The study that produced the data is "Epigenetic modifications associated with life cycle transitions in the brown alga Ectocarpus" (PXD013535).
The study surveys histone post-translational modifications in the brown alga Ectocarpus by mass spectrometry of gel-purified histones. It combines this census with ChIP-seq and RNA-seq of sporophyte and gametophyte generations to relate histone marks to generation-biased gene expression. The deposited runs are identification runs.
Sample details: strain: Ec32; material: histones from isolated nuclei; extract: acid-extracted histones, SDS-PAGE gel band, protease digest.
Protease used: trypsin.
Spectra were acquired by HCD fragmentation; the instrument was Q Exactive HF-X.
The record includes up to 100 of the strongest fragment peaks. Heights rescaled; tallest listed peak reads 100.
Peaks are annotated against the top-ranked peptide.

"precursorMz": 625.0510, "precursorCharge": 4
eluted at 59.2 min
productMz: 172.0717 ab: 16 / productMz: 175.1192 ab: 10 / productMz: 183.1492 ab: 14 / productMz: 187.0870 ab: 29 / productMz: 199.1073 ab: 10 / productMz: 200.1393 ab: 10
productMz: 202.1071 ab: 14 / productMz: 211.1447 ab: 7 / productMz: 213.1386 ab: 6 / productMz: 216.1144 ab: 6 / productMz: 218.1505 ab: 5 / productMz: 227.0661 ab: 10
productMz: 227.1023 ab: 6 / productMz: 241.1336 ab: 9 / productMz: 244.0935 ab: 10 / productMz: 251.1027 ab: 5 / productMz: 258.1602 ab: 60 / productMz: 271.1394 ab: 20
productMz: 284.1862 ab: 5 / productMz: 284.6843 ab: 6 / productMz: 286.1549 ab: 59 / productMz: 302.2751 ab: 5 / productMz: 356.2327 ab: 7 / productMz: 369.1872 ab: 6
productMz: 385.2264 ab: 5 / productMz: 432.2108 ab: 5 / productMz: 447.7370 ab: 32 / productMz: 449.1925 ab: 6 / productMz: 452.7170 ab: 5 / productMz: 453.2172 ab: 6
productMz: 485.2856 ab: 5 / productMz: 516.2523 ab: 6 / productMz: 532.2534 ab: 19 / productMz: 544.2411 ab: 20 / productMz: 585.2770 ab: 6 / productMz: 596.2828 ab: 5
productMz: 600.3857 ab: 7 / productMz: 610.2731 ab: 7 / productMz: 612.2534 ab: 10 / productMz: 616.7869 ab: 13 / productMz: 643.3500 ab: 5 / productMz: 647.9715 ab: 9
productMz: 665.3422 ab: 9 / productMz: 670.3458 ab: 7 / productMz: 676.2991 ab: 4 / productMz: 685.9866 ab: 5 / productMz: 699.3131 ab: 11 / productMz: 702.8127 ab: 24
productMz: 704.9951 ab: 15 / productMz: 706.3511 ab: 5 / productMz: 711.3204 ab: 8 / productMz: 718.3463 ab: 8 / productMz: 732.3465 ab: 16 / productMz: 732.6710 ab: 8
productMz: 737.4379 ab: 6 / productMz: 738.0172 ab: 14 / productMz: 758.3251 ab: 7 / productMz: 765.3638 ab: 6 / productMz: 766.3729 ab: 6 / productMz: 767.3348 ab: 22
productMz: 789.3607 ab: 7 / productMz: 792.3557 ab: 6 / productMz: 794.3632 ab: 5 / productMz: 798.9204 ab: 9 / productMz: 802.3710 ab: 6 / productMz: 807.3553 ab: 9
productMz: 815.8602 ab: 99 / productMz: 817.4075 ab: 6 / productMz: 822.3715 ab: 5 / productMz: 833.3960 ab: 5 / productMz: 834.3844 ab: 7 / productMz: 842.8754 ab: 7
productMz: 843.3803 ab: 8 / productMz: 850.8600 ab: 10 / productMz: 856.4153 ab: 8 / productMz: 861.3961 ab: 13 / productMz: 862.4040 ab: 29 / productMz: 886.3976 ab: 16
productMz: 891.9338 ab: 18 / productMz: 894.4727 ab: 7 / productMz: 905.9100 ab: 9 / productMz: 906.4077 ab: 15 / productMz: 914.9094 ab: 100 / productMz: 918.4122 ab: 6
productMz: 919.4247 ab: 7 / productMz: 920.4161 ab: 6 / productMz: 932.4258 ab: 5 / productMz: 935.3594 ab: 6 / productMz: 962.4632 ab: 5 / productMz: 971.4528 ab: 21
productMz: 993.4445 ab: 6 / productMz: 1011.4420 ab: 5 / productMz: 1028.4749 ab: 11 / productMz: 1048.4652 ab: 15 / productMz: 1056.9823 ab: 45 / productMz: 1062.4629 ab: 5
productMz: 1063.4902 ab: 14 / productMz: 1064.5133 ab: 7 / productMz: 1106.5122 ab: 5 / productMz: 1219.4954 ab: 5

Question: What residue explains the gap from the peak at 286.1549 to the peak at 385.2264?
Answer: Observed 99.0715, residue mass 99.0684, matched to valine (V).

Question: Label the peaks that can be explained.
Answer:
| m/z | ion |
|---|---|
| 914.9094 | y(15)++ |
| 258.1602 | a(2) |
| 286.1549 | b(2) |
| 1056.9823 | y(18)++ |
| 447.7370 | y(7)++ |
| 971.4528 | y(16)++ |
| 271.1394 | internal VGN |
| 886.3976 | y(14)++ |
| 1048.4652 | y(18)-NH3++ |
| 704.9951 | y(18)+++ |
| 906.4077 | y(15)-NH3++ |
| 738.0172 | y(19)+++ |
| 1028.4749 | y(17)++ |
| 905.9100 | y(15)-H2O++ |
| 647.9715 | y(16)+++ |
| 843.3803 | y(13)++ isotope |
| 894.4727 | y(7) |
| 842.8754 | y(13)++ |
| 610.2731 | y(15)+++ |
| 834.3844 | y(13)-NH3++ |
| 802.3710 | b(14)++ |
| 792.3557 | y(12)++ |
| 962.4632 | y(16)-H2O++ |
| 685.9866 | y(17)+++ |
| 432.2108 | y(10)+++ |
| 1106.5122 | y(19)++ |
| 385.2264 | b(3) |

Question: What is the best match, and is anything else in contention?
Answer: VWVGNLGSTC(+57.02)EERDLRDEFSK
Probability correct: 0.99
Alternatives: none close

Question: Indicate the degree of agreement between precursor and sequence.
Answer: By calculation the m/z is 625.0499, which means an error of +1.8 ppm.

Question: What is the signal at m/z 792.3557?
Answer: The peak at m/z 792.3557 is assigned to y(12)++, which represents the last 12 residues (CEERDLRDEFSK), charge 2+.

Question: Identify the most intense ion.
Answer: The signal at m/z 914.9094 corresponds to y(15)++, namely the last 15 residues (GSTCEERDLRDEFSK), charge 2+.

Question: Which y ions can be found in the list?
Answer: y7, y10, y12, y13, y14, y15, y16, y17, y18 and y19.